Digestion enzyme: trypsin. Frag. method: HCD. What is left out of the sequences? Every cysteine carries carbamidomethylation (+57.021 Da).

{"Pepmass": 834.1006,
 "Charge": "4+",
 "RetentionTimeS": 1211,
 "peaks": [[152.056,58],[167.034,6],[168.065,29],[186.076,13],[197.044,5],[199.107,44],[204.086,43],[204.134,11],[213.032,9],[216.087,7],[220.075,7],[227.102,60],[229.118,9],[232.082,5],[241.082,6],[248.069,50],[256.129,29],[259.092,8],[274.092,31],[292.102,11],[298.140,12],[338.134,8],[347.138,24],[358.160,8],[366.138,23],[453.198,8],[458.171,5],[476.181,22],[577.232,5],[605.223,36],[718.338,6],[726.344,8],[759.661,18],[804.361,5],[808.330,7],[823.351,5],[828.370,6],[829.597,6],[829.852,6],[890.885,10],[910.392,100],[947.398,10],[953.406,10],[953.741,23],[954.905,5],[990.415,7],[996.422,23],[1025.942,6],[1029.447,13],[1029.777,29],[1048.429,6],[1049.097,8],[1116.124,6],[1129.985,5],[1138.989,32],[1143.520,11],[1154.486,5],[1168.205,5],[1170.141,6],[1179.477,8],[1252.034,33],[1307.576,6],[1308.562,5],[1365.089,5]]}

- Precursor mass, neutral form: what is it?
  Take the m/z, subtract 1.00728, multiply what remains by 4, and you get 3332.373 Da.

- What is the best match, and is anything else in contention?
  SCVEEPEPEPEAAEGDGDKKGNAEGSSDEEGK - 0.99

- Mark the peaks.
  910.392,y(27)+++
227.102,internal-EP
248.069,b(2)
199.107,internal-EP-CO
605.223,b(5)
1252.034,y(25)++
1138.989,y(23)++
1029.777,y(30)+++ isotope
347.138,b(3)
996.422,y(29)+++
953.741,y(28)+++ isotope
476.181,b(4)
759.661,y(23)+++
1029.447,y(30)+++
298.140,internal-PEA
204.134,y(2)
953.406,y(28)+++
229.118,internal-VE
453.198,internal-EPEP
358.160,internal-VEE
1179.477,y(12)
259.092,internal-EE
220.075,a(2)
808.330,y(8)
990.415,y(20)++
829.597,precursor-H2O++++
241.082,internal-EE-H2O
829.852,precursor-H2O++++ isotope
1307.576,y(13)
1025.942,y(21)++
718.338,y(14)++
954.905,y(19)++
1129.985,y(23)-H2O++
458.171,b(4)-H2O
804.361,y(16)++
577.232,a(5)
1365.089,y(27)++

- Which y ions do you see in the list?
  y2, y8, y12, y13, y14, y16, y19, y20, y21, y23, y25, y27, y28, y29 and y30.

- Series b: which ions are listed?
  b2, b3, b4 and b5.

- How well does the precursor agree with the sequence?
  Theoretical m/z = 834.1009, thus error = -0.4 ppm.

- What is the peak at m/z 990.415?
  The signal at m/z 990.415 corresponds to y(20)++, namely the last 20 residues (AEGDGDKKGNAEGSSDEEGK), charge 2+.